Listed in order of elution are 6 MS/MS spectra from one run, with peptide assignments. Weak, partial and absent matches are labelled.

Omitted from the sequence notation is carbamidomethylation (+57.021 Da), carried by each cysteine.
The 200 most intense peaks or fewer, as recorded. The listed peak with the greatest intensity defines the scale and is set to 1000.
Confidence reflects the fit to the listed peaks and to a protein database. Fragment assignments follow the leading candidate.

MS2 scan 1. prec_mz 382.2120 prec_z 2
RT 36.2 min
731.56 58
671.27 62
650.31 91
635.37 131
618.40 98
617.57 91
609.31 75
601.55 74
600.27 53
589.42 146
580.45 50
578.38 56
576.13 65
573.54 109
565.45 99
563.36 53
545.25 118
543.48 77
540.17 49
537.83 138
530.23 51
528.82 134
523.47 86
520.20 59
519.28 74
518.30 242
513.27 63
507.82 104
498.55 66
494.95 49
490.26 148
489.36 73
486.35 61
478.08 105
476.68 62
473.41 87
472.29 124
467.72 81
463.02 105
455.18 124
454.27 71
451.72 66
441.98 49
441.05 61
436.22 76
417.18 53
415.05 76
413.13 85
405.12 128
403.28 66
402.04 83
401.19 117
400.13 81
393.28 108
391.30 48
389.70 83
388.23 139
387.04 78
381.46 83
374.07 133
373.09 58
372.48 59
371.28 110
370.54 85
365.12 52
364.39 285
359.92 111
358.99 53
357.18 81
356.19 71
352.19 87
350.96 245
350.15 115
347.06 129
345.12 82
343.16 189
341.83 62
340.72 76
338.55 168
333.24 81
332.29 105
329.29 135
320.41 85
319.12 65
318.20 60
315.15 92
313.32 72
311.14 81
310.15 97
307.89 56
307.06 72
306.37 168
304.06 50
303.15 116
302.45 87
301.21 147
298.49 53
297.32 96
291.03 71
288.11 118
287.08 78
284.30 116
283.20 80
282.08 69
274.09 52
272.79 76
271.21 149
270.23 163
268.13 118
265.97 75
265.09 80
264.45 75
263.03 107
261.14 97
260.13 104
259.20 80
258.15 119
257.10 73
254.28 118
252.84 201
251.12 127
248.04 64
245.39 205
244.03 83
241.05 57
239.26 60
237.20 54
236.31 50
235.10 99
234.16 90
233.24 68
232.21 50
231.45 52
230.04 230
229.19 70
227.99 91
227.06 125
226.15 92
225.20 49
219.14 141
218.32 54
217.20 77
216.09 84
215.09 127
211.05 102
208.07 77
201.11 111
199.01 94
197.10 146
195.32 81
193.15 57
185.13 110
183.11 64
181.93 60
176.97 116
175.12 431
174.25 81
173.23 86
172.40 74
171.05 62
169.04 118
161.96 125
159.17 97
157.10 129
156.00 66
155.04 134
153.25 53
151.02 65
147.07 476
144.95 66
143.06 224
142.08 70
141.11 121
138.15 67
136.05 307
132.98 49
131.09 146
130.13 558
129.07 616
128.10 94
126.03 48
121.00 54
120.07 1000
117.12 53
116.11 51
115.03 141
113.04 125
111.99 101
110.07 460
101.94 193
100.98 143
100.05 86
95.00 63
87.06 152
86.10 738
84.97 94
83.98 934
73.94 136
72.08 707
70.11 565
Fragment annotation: no assignments
ID: unidentified

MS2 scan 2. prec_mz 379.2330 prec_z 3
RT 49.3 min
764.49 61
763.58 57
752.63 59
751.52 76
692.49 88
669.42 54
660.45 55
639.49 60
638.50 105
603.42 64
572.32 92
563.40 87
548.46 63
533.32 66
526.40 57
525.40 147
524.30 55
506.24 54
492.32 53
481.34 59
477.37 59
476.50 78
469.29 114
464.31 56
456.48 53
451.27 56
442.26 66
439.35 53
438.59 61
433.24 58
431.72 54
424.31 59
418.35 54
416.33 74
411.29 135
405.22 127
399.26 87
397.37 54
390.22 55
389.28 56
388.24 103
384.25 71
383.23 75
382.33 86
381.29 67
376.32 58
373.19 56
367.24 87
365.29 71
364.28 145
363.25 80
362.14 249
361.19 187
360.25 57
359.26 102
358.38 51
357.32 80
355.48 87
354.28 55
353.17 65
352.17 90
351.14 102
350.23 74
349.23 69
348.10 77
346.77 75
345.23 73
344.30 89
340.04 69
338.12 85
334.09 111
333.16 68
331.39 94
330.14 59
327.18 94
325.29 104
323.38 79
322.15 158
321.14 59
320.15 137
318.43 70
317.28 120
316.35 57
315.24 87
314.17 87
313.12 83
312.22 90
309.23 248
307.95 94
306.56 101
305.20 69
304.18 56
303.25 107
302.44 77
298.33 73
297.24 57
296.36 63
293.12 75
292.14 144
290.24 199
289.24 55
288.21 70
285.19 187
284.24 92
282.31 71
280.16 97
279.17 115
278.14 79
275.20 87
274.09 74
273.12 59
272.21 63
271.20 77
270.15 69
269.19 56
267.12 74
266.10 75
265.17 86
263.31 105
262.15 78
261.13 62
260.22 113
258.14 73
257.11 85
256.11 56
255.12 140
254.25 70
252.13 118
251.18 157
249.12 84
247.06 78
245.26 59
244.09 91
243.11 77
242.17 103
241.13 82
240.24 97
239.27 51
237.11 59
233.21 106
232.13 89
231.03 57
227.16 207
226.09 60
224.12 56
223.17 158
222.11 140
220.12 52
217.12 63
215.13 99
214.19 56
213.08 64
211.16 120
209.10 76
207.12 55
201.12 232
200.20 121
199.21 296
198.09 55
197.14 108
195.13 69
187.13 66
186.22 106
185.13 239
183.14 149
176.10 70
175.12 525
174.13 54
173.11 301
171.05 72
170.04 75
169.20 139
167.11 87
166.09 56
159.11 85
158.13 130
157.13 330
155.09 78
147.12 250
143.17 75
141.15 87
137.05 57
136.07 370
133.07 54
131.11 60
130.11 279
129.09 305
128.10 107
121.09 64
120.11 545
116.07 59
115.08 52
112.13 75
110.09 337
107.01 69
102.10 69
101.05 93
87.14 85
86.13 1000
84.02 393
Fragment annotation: no assignments
ID: no peptide assigned

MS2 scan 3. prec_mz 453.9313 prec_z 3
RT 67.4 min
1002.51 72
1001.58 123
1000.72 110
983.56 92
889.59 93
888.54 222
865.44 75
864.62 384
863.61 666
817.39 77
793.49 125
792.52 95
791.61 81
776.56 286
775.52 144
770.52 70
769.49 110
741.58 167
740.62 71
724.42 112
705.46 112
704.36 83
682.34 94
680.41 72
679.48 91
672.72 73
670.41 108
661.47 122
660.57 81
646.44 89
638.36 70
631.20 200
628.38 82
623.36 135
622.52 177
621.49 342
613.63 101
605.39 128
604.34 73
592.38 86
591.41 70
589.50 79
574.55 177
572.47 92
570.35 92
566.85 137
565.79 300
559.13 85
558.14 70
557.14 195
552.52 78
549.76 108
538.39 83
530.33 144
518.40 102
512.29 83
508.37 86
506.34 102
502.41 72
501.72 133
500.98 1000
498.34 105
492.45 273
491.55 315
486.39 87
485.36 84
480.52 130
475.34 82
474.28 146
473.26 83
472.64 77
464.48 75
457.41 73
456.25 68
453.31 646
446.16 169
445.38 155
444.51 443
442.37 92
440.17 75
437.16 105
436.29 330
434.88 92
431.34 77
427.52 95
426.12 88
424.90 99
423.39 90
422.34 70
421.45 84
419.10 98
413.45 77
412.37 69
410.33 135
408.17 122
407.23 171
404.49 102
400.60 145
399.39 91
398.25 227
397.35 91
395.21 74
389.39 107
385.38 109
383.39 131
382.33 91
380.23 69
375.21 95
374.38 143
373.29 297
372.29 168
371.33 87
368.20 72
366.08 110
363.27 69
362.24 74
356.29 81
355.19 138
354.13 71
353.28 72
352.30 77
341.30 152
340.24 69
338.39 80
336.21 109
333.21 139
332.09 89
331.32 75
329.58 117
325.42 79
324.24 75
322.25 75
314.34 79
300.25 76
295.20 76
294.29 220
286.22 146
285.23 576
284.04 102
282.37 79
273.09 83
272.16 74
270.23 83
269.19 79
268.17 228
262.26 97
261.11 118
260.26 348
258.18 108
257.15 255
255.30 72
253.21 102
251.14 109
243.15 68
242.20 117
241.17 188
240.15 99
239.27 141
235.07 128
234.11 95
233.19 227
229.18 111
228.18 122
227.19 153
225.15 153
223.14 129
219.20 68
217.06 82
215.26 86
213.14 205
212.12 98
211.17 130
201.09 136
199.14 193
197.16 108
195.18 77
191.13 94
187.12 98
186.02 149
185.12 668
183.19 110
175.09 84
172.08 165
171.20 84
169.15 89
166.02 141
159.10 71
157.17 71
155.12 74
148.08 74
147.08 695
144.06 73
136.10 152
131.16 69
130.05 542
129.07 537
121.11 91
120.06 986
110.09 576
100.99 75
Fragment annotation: 147.08 = y1, 260.26 = y2, 373.29 = y3, 444.51 = y4, 591.41 = y5, 705.46 = y6, 776.56 = y7, 863.61 = y8, 1000.72 = y9, 500.98 = y9^2, 631.20 = y11^2, 213.14 = b2, 769.49 = b7, 385.38 = b7^2, 129.07 = y1-H2O, 195.18 = b2-H2O, 185.12 = a2, 110.09 = Imm-H, 120.06 = Imm-F, 445.38 = y4 M+1, 770.52 = b7 M+1, 864.62 = y8 M+1
ID: VLFHSANFALLK
Probability correct: 99%

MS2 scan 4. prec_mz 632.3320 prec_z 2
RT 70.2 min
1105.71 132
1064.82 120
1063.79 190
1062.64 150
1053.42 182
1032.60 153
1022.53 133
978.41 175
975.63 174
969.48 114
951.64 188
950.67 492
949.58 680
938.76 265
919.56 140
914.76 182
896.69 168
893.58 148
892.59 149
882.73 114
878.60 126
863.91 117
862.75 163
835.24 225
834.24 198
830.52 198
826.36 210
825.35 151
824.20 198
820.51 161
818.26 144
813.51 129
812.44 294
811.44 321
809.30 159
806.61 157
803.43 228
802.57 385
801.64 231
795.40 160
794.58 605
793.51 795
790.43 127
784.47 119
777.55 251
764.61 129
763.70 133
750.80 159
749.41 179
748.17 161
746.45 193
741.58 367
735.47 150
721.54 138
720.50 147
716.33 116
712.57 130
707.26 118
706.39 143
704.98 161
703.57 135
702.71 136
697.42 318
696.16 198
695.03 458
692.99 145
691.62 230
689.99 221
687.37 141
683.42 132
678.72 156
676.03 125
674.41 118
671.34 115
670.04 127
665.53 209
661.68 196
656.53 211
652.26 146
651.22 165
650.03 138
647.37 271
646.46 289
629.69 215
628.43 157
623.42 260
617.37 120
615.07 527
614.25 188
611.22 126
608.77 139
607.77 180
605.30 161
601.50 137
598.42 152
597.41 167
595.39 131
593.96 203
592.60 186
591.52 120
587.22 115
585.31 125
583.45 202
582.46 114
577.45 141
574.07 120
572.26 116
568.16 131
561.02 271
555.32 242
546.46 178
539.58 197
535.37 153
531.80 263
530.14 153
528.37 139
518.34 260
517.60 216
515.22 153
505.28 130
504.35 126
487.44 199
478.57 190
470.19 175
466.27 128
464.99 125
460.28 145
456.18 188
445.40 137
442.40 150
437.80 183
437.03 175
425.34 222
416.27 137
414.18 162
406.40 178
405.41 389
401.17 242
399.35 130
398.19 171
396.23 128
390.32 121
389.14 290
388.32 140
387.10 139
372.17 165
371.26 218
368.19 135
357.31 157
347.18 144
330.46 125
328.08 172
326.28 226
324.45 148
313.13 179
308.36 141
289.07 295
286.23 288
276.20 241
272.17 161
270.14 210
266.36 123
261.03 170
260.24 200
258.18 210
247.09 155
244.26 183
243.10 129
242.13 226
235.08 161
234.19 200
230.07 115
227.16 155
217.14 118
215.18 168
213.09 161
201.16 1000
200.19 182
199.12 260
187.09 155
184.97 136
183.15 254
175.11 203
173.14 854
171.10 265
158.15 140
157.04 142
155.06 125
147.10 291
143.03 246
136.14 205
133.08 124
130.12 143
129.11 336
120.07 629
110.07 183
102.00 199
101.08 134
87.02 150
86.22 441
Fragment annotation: no assignments
ID: no reliable match

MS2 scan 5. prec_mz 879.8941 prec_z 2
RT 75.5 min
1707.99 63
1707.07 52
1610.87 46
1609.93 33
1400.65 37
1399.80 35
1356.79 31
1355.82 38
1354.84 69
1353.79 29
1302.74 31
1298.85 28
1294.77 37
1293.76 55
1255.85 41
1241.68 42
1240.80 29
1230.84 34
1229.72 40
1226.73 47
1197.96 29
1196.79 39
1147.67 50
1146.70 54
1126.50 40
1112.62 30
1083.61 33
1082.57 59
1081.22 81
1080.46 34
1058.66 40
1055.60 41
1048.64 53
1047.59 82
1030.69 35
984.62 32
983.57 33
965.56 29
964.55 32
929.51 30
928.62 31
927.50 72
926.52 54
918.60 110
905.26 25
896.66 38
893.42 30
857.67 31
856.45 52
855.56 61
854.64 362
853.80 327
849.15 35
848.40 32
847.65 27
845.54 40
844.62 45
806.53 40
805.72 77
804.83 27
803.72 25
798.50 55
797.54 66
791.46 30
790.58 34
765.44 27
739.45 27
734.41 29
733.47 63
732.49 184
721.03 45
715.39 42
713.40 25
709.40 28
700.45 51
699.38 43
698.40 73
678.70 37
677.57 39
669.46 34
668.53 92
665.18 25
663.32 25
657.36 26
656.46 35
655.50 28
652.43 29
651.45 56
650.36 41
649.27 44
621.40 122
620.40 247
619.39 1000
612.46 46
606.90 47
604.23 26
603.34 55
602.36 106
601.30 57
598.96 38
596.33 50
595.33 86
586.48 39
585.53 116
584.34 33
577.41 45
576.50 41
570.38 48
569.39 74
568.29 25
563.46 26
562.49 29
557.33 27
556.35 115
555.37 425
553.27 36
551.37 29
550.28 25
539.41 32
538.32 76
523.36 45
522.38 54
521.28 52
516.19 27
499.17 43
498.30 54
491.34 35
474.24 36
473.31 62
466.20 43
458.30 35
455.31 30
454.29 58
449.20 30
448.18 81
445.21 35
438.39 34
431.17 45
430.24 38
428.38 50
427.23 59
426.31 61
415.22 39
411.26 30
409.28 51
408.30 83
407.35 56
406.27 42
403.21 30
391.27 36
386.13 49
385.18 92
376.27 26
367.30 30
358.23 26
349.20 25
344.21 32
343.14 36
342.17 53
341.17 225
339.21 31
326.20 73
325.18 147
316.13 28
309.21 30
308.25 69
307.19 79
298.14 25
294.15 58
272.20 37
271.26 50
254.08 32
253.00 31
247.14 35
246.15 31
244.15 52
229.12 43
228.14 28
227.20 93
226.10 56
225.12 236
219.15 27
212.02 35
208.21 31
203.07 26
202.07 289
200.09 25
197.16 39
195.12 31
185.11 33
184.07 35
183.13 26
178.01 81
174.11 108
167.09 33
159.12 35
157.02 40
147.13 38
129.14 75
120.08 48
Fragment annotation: no assignments
ID: no confident match

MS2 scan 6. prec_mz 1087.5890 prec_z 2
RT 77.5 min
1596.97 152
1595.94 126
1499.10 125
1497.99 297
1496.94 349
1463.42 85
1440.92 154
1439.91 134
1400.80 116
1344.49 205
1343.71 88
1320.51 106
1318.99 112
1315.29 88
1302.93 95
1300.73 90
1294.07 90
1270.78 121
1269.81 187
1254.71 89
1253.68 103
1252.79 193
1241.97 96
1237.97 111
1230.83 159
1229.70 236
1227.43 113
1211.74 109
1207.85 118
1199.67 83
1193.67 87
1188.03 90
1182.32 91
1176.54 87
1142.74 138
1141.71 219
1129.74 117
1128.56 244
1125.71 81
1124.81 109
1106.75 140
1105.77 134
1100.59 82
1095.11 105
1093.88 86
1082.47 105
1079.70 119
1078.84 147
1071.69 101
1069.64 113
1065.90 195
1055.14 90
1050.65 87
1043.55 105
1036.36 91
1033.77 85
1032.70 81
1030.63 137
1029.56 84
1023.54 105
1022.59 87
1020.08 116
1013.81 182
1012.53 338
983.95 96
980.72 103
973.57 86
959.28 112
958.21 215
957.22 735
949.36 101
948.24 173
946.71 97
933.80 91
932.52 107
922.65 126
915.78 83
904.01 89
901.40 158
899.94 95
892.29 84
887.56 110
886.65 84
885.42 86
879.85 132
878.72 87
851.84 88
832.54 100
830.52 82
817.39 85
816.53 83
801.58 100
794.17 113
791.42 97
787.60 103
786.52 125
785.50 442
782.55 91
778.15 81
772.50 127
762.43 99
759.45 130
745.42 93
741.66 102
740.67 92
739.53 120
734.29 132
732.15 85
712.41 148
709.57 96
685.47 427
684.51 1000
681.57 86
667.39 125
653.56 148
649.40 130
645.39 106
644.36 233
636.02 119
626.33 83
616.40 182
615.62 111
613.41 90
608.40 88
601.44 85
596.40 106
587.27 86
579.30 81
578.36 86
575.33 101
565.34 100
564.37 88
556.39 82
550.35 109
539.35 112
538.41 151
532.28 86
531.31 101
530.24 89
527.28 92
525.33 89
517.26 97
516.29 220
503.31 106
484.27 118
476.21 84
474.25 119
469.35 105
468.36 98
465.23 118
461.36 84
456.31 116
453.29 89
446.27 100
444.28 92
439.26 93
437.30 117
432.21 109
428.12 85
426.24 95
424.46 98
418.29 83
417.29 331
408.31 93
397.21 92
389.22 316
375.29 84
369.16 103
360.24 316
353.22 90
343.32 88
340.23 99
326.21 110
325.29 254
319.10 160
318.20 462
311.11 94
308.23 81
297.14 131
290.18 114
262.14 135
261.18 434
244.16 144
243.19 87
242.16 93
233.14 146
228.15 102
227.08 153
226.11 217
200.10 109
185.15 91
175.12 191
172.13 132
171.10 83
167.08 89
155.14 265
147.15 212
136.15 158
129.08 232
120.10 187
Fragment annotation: no assignments
ID: no confident match

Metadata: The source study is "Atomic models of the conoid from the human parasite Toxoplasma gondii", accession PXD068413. The sample derives from Toxoplasma gondii. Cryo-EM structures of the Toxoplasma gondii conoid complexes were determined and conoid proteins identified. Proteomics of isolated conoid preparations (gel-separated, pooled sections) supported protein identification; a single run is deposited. The proteins underwent trypsin digestion. Data were collected on Orbitrap Eclipse. Fragment masses are of low resolution, good to about 0.5 m/z.